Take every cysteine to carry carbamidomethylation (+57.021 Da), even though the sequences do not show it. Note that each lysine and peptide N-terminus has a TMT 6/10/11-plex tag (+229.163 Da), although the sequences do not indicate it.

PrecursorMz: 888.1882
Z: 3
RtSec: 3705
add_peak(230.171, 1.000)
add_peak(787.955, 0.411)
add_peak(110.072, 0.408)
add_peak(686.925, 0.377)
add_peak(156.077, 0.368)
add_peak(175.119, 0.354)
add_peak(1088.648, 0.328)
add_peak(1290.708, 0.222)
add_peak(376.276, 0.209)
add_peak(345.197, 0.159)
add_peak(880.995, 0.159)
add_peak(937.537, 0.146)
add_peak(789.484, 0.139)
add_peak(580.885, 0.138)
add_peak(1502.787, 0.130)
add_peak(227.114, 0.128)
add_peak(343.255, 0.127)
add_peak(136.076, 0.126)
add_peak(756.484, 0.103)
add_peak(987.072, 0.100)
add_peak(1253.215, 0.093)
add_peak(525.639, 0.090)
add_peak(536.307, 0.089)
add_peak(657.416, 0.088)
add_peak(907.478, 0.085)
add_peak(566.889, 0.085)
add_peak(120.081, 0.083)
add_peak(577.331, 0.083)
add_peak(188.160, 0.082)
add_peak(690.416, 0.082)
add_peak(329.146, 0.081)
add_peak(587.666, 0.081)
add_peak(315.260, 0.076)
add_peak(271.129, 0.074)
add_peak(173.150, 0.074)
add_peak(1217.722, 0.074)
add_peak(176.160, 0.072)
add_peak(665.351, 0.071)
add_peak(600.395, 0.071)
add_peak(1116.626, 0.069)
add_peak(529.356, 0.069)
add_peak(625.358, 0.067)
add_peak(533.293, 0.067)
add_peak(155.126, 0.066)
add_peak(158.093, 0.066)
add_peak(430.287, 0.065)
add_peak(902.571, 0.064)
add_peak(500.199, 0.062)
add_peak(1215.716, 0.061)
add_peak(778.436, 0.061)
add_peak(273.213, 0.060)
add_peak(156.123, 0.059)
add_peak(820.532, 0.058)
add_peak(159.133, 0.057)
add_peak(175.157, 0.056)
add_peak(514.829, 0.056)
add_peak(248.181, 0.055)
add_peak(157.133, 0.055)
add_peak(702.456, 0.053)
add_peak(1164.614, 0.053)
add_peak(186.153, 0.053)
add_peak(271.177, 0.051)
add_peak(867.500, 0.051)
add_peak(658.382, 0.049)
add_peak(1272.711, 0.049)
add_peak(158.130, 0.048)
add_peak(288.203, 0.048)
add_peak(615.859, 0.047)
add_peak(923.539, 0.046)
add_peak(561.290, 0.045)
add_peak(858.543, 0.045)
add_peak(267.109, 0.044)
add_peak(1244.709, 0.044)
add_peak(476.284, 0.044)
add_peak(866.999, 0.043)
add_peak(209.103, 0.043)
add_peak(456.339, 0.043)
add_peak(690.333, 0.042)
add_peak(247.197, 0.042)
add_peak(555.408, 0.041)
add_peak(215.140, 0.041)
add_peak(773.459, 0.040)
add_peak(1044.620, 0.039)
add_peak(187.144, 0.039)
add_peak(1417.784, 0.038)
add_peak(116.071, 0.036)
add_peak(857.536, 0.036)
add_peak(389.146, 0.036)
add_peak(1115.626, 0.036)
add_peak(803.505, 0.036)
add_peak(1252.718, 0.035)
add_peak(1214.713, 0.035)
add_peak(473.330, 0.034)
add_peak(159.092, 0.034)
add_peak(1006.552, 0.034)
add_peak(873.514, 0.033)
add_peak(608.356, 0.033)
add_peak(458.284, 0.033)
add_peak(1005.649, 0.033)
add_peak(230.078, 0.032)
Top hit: DKTKPDSDWIVITSTLR - very strong, 99%
Modified residues: only the fixed ones | Calculated mass: 2661.5310 Da | Precursor error: +4.4 ppm | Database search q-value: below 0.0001 | Protein match: Titin (Ttn, A2ASS6) | Residues whose order the peaks leave open: P5-D6, S7-D8, S14-T15
Fragment matches: 158.093: y1-NH3; 159.092: immonium W; 175.119: y1; 230.171: tag ion; 271.177: y2-NH3; 288.203: y2; 345.197: b1; 389.146: int SDW; 476.284: y4; 577.331: y5; 580.885: b4++; 686.925: b6++; 690.416: y6; 702.456: b2; 773.459: y16+++; 787.955: b8++; 789.484: y7; 803.505: b3; 880.995: b9++; 902.571: y8; 937.537: b10++; 987.072: b11++; 1088.648: y9; 1244.709: b16++; 1290.708: y11; 1502.787: y13

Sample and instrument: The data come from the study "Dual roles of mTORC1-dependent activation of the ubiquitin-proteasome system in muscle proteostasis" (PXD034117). Taxonomy: Mus musculus. Digestion of the proteins employed trypsin. Measurements were performed with Q Exactive HF as the instrument.